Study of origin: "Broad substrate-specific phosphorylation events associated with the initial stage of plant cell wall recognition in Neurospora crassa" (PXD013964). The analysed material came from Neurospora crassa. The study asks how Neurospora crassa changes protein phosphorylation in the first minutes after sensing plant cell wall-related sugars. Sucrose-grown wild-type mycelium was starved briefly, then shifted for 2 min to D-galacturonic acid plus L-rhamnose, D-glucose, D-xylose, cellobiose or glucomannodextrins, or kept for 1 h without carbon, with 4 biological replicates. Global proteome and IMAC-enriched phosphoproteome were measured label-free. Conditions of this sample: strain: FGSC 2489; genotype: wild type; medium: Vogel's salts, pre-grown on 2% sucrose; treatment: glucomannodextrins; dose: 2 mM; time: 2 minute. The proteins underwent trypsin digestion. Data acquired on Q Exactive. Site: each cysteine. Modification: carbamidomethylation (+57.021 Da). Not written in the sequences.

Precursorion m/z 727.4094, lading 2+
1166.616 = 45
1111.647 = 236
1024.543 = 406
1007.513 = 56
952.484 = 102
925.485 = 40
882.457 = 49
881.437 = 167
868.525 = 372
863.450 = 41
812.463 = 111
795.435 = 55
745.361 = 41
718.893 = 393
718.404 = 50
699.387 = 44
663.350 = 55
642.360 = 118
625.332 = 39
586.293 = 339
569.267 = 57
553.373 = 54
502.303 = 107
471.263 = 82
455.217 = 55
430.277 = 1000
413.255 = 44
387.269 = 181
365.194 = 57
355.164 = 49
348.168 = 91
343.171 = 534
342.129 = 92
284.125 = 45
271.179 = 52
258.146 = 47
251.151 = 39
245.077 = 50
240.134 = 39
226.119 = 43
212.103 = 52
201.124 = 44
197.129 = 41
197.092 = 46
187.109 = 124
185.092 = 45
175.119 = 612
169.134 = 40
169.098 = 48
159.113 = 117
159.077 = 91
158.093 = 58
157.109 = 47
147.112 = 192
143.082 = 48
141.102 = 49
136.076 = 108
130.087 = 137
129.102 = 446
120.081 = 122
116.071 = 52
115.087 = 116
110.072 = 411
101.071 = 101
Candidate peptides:
1) RADKDIIPDAAIR (prob. 0.99)
Formula: C62H108N20O20
Calculated monoisotopic mass: 1452.8049 Da
Mass error: -0.4 ppm
Cleavages seen: 7 of 12
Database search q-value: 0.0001
Order not fixed by the main ion series: R1-D3, P8-D9
Fragment ions: AA-CO internal = 115.087, AA internal = 143.082, y1-H2O = 157.109, y1-NH3 = 158.093, y1 = 175.119, y2-NH3 = 271.179, PDA internal = 284.125, b3 = 343.171, PDAA internal = 355.164, y4-NH3 = 413.255, y4 = 430.277, b4 = 471.263, b5-NH3 = 569.267, b5 = 586.293, y6-NH3 = 625.332, y6 = 642.360, p-H2O 2+ = 718.404, p-NH3 2+ = 718.893, b7-NH3 = 795.435, b7 = 812.463, y8 = 868.525, b9-NH3 = 1007.513, b9 = 1024.543, y10 = 1111.647, b11 = 1166.616